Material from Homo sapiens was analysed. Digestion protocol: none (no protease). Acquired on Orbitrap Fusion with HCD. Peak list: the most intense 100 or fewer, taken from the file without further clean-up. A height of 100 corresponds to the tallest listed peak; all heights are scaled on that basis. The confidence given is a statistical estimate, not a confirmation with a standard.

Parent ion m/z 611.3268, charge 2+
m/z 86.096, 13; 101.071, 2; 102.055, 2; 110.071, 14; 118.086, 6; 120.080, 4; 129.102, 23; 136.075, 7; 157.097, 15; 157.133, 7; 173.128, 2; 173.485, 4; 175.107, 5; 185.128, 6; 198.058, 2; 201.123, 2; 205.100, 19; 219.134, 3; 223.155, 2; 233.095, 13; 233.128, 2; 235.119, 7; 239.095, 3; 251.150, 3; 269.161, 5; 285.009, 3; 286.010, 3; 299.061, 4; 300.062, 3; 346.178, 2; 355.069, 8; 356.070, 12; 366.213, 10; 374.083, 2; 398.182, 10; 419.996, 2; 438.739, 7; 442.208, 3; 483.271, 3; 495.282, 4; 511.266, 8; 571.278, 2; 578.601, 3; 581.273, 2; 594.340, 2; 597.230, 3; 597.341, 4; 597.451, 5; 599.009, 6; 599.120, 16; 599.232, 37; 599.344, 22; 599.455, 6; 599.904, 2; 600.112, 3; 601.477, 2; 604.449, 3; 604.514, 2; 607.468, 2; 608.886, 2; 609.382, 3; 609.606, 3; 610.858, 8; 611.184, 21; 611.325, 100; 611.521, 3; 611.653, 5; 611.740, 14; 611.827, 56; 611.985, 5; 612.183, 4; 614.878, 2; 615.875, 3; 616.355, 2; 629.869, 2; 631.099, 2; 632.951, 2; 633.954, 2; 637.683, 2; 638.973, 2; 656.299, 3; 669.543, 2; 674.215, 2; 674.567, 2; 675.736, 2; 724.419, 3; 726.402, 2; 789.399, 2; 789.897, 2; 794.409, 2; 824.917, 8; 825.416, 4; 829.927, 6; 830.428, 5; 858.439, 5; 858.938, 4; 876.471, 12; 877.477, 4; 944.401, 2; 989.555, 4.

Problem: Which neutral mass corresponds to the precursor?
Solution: First m/z − 1.00728, then × 2: 1220.639 Da.

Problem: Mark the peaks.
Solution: 269.16 is y2, 366.21 is y3, 616.36 is y5, 876.47 is y7, 438.74 is y7(2+), 989.56 is y8, 495.28 is y8(2+), 233.10 is b2, 346.18 is b3, 251.15 is y2-18, 205.10 is a2, 611.33 is parent(2+), 398.18 is internal-PYH, 511.27 is internal-LPYH, 86.10 is imm(L/I), 110.07 is imm(H), 136.08 is imm(Y), 877.48 is y7 isotope

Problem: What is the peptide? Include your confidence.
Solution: TMLPYHIPHL, probability 0.95